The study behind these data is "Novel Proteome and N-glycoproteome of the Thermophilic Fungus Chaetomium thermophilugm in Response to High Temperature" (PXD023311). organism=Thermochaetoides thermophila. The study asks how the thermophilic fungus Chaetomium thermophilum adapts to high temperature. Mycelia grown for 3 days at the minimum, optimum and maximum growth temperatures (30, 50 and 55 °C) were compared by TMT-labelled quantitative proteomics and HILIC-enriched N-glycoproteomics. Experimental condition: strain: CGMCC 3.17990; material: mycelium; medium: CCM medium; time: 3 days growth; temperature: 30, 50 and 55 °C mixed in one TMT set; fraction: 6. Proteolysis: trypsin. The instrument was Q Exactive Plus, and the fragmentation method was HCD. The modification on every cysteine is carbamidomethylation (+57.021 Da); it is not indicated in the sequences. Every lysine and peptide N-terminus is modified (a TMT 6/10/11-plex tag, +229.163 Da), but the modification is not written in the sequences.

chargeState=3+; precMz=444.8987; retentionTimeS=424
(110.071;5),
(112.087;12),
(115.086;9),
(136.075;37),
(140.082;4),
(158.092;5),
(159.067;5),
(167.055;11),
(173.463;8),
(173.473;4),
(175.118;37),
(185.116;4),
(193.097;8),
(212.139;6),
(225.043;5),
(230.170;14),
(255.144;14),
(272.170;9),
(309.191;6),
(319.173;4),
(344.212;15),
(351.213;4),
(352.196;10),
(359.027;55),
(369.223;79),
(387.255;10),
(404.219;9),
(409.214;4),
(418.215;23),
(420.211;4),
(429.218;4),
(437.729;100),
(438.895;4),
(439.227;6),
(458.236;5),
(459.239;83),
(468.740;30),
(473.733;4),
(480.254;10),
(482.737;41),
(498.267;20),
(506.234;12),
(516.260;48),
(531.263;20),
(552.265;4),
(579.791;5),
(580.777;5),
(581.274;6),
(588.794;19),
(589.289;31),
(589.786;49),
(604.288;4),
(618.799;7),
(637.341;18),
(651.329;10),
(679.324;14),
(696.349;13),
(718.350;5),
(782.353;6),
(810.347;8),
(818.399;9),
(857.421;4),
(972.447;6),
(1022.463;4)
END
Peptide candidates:
- NDGYREPPR - very high
Modifications: only the fixed ones | Explained intensity: 67% | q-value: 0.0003 | Observed mass: 1331.674 Da
Fragment assignments: immonium R-17 at 112.087, immonium Y at 136.075, y1-17 at 158.092, y1 at 175.118, y3(2+) at 185.116, intact tag at 230.170, y2-17 at 255.144, y2 at 272.170, y5-17(2+) at 319.173, b1 at 344.212, y3-18 at 351.213, y3-17 at 352.196, y3 at 369.223, y6(2+) at 409.214, b5(2+) at 418.215, y7-17(2+) at 429.218, y7(2+) at 437.729, parent-18(3+) at 438.895, parent-17(3+) at 439.227, b2 at 459.239, b6-18(2+) at 473.733, y4-18 at 480.254, b6(2+) at 482.737, y4 at 498.267, GYRE internal at 506.234, b3 at 516.260, b7(2+) at 531.263, b8(2+) at 579.791, y5-17 at 637.341, a4 at 651.329, b4 at 679.324, b5-17 at 818.399, y7-17 at 857.421, y8-17 at 972.447